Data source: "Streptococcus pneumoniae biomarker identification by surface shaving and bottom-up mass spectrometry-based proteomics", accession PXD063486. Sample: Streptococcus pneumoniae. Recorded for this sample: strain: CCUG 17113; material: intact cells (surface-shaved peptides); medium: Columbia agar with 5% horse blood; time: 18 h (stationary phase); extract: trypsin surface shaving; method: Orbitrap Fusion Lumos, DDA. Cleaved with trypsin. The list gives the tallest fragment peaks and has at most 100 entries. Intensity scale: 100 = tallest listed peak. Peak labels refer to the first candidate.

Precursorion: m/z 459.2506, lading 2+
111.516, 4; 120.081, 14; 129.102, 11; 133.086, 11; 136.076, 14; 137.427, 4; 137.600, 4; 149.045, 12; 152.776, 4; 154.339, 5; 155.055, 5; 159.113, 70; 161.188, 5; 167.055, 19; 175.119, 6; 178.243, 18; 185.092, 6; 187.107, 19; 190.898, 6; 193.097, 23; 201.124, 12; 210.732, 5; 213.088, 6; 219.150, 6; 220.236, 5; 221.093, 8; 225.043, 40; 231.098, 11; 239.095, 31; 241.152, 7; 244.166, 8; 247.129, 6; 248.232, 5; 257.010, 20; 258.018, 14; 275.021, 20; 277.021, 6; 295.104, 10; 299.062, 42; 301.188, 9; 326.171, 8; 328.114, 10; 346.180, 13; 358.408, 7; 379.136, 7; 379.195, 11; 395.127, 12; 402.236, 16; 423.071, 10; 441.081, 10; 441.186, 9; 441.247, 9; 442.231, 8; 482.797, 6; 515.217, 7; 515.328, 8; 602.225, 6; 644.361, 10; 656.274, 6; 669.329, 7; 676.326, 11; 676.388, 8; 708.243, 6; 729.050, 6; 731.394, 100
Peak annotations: 129.102 y1-H2O; 159.113 a2; 187.107 b2; 244.166 y2; 301.188 y3; 402.236 y4; 644.361 y6; 731.394 y7
Match: SVSLETGPK
How sure: 0.95
Monoisotopic mass: 916.4866 Da
Mass error: +0.1 ppm
Explained intensity: 29%
Bonds covered: 5 of 8
Residues the ladder does not order: S1-V2, L4-E5, P8-K9